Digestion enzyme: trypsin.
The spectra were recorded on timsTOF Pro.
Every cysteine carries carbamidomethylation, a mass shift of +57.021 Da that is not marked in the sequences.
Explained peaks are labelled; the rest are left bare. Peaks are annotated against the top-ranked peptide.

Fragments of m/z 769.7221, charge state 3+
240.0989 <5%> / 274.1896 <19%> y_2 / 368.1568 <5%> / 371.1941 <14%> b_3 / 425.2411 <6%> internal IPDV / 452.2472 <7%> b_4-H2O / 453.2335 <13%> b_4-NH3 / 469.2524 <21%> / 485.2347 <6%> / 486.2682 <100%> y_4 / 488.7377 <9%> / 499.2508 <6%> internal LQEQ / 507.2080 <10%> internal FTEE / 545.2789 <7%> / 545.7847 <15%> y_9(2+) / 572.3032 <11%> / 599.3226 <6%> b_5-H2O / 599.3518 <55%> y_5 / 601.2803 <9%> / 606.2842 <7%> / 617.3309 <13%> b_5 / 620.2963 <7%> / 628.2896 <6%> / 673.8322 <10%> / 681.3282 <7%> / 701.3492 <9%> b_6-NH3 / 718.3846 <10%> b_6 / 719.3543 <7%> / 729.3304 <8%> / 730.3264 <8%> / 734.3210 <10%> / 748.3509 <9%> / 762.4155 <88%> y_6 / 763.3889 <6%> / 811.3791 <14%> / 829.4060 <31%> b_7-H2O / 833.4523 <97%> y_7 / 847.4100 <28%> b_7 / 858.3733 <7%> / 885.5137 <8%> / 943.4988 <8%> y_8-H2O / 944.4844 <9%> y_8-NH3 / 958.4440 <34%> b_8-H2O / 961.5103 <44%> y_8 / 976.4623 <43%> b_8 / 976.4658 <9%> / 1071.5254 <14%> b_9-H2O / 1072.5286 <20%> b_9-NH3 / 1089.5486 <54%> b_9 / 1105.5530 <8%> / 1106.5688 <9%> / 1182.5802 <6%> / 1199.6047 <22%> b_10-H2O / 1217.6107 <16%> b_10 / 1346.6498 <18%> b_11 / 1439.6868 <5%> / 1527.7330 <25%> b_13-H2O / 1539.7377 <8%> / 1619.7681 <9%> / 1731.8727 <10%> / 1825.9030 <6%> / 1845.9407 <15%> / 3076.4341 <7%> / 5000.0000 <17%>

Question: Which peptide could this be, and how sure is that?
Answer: QIEVFTEELQEQAYIPDVR
Reliability: 0.99

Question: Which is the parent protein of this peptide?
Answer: Eukaryotic translation initiation factor 3 subunit L (EDS130_LOCUS2582, A0A813PKG2, Adineta ricciae), residues 417 to 435 (shared; other genes: 5).

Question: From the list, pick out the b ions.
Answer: b3, b5, b6, b7, b8, b9, b10 and b11.